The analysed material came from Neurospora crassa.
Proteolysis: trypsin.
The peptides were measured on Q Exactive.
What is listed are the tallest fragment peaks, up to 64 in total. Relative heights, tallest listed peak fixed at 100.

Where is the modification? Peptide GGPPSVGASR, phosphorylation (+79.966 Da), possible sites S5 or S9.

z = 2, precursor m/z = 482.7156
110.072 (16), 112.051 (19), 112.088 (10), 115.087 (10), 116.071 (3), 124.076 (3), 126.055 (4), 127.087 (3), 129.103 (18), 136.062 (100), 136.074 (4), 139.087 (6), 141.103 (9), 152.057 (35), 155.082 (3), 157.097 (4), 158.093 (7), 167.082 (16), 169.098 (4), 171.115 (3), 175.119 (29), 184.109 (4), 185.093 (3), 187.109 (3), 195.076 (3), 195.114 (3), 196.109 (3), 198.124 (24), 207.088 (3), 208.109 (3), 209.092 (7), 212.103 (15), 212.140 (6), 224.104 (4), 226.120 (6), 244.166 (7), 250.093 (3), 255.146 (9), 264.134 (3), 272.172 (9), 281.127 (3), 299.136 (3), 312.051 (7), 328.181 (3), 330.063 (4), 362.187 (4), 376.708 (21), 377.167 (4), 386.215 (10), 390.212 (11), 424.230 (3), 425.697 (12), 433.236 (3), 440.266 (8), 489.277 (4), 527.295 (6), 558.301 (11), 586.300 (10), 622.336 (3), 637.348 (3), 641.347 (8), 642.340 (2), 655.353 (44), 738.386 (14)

The residue carrying it is S5: GGPPS(ph)VGASR. Checked against y4 at 390.212 and y5 at 489.277: S5 fits, no fit for S9.

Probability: 99%
Peak annotations:
R-NH3 immonium	112.088
y1-NH3	158.093
y1	175.119
a3	184.109
b3	212.103
y7-H3PO4++	328.181
y8-H3PO4++	376.708
y7++	377.167
y4	390.212
y8++	425.697
y5	489.277
y6-H3PO4	558.301
y7-H3PO4	655.353